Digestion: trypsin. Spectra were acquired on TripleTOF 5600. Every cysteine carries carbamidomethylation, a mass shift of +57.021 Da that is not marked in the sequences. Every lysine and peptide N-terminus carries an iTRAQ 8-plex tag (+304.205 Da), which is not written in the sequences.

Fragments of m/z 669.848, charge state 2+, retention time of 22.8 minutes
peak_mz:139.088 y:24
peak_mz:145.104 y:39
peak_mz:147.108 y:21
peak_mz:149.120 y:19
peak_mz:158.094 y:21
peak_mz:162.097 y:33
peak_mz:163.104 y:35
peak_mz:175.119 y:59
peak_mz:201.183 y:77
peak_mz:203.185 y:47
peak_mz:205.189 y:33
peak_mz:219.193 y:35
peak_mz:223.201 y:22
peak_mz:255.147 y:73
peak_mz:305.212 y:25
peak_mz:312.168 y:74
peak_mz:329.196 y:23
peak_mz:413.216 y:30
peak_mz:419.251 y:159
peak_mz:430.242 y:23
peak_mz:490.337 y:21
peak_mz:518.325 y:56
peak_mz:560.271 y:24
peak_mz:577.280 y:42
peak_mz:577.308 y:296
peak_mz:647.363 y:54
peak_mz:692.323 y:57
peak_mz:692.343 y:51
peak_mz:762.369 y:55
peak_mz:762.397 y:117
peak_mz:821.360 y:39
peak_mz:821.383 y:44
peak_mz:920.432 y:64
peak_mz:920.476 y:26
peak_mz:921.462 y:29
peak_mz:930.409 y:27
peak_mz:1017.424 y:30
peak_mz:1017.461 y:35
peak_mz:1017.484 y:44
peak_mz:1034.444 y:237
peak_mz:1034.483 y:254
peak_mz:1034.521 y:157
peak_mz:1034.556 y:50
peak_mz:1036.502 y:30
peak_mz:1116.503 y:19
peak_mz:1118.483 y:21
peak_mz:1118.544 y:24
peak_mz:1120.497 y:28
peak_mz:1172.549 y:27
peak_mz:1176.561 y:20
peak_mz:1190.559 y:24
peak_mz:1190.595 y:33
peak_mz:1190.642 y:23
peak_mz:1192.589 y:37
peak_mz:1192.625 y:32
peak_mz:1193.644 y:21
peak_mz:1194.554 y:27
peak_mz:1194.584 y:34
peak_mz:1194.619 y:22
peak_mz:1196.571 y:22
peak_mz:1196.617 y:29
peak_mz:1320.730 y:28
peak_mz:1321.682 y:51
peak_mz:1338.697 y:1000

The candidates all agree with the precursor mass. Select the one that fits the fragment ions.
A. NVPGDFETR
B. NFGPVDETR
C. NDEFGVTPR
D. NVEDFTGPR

Selected: D, NVEDFTGPR. Count the b and y ions that match: 5 for A, 3 for B, 3 for C and 11 for D.

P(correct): 99%
Interpreted peaks:
175.119  y1
329.196  y3
430.242  y4
577.308  y5
692.343  y6
821.383  y7
920.432  y8
419.251  b1
518.325  b2
647.363  b3
762.397  b4
158.094  y1-NH3
255.147  y2-NH3
312.168  y3-NH3
413.216  y4-NH3
490.337  a2
1338.697  p
305.212  intact tag